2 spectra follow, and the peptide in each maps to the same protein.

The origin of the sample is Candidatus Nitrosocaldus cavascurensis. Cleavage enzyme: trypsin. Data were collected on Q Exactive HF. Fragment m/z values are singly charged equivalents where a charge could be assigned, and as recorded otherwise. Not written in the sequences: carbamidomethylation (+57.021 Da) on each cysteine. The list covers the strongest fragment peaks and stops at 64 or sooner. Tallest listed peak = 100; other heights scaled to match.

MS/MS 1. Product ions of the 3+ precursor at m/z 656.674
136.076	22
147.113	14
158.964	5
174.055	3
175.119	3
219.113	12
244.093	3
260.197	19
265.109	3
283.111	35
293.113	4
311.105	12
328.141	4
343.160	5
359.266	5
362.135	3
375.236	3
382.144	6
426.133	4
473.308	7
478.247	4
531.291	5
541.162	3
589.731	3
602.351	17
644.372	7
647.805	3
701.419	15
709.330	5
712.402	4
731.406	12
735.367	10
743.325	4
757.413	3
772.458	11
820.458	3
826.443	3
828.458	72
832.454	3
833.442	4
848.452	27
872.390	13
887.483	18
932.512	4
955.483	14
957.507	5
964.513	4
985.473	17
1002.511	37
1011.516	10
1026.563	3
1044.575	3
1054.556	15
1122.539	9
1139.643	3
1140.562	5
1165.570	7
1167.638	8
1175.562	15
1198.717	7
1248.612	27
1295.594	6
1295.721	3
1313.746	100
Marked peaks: y1 +R = 175.119; y4 +EQV = 531.291; y5 +L = 644.372; y6 +S = 731.406; y7 +P = 828.458; y8 +E = 957.507; b7 = 735.367; b8 +L = 848.452; b9 +Y = 1011.516; b10 +E = 1140.562; b10-H2O = 1122.539; a8 = 820.458; immonium Y = 136.076
Assignment: KGLEGSYLYEPSLEQVR (99%)

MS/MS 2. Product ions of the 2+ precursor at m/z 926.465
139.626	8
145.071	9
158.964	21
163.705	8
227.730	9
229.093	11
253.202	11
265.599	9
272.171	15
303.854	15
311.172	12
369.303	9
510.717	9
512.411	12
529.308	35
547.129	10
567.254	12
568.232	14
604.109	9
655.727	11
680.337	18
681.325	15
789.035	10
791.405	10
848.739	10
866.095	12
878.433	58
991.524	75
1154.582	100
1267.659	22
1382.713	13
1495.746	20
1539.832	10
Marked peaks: y2 +PR = 272.171; y5 +GVT = 529.308; y7 +FD = 791.405; y8 +S = 878.433; y9 +L = 991.524; y10 +Y = 1154.582; y11 +L = 1267.659; y13 +NN = 1495.746; b6-H2O = 567.254; b6-NH3 = 568.232; b7-H2O = 680.337; b7-NH3 = 681.325; int(NN) = 229.093
Assignment: EAGVNNLYLSFDGVTPR (99%)

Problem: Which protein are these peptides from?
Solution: 7,8-dihydro-6-hydroxymethylpterin dimethyltransferase (NCAV_1734, A0A2K5ATD6).

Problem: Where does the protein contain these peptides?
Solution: KGLEGSYLYEPSLEQVR (133-149), EAGVNNLYLSFDGVTPR (215-231).

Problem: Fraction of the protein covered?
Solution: 34 of its 562 residues (6%).